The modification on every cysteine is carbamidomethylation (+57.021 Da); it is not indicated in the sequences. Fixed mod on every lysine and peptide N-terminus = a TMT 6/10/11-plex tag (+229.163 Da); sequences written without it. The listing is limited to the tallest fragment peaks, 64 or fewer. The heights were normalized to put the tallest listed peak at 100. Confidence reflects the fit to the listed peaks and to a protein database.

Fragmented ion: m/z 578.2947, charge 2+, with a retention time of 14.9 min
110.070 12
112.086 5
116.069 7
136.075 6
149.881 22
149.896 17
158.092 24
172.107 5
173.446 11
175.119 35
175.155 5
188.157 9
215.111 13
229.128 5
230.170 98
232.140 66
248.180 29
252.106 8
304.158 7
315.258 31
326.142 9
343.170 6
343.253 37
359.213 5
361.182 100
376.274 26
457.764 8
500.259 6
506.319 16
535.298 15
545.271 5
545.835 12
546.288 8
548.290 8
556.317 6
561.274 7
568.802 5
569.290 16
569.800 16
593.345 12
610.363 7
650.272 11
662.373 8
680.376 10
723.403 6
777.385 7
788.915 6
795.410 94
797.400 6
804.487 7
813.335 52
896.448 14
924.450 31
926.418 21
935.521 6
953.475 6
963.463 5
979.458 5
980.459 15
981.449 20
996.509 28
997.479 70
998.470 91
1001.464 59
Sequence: IYSSDEGR (99%)
Mass error: -1.9 ppm
Intensity explained: 52%
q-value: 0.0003
Observed mass: 1154.575 Da
Identified fragments:
y3 361.182
intact tag 230.170
b5 795.410
y2 232.140
y7 813.335
b1 343.253
y1 175.119
a1 315.258
b6 924.450
y1-NH3 158.092
b2 506.319
precursor-H2O^2 569.290
a6 896.448
y2-NH3 215.111
b3 593.345
y6 650.272
b4 680.376
b4-H2O 662.373
imm. Y 136.075
y3-H2O 343.170
imm. R-NH3 112.086
b7-H2O 963.463

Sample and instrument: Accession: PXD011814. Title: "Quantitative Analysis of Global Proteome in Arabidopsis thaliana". Species sampled: Arabidopsis thaliana. The sample: material: seedling. Proteolytic enzyme: trypsin. Data were collected with HCD fragmentation on Q Exactive.